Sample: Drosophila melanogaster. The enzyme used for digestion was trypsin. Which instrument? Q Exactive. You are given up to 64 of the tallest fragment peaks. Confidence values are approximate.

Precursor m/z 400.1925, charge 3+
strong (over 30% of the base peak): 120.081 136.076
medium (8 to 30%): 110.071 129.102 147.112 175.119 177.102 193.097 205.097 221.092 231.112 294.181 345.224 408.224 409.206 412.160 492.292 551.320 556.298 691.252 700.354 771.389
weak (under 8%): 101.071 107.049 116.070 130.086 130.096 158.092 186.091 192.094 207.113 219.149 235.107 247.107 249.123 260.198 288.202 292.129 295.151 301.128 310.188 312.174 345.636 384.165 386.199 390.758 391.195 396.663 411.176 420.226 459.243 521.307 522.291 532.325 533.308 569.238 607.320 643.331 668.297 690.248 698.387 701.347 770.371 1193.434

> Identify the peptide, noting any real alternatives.
QYHYDFGLR
P(correct): 99%

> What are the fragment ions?
175.119 y_1; 288.202 y_2; 345.224 y_3; 492.292 y_4; 607.320 y_5; 292.129 b_2; 158.092 y_1-NH3; 411.176 b_3-H2O; 412.160 b_3-NH3; 690.248 b_5-NH3; 101.071 a_1; 177.102 int(FG-CO); 205.097 int(FG); 301.128 int(YH); 110.071 immonium H; 120.081 immonium F; 136.076 immonium Y